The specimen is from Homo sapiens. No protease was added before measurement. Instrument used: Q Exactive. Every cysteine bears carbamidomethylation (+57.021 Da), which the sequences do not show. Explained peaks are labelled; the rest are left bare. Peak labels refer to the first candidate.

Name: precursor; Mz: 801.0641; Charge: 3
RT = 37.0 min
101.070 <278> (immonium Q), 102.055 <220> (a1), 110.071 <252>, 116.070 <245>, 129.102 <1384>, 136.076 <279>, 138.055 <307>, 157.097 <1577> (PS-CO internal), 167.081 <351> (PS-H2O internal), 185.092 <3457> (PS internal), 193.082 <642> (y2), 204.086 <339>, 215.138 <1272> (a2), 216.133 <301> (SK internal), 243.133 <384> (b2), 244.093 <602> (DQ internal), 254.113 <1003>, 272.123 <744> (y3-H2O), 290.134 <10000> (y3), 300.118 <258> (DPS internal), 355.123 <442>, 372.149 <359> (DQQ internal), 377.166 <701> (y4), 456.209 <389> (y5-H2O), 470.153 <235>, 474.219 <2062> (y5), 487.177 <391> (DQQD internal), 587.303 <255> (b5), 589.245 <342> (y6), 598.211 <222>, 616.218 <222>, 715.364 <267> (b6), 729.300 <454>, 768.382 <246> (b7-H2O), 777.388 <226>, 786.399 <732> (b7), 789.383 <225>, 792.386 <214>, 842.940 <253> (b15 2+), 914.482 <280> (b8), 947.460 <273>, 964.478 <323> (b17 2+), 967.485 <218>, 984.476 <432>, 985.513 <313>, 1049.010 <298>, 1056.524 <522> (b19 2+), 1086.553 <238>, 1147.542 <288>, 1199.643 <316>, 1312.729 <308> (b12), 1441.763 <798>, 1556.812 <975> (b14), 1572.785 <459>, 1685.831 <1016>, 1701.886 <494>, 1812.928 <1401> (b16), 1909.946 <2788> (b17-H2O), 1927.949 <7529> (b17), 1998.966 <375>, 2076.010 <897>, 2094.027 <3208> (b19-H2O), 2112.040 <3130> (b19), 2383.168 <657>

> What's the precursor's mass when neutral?
Subtract 1.00728 from the m/z and multiply the result by 3: 2400.170 Da.

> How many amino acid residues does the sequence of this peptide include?
Residues: 22.

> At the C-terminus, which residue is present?
That is serine (S).

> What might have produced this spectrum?
#1 EISKEQAKATLLEDQQDPSPSS, probability 99%

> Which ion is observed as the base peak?
The peak at m/z 290.134 comes from y3, that is, the last 3 residues (PSS), charge 1+.

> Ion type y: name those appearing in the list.
y2, y3, y4, y5 and y6.

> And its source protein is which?
Echinoderm microtubule-associated protein-like 4 (EML4, Q9HC35), residues 960 to 981.

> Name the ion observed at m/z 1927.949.
Ion b17 is the peak at m/z 1927.949: the first 17 residues (EISKEQAKATLLEDQQD), charge 1+.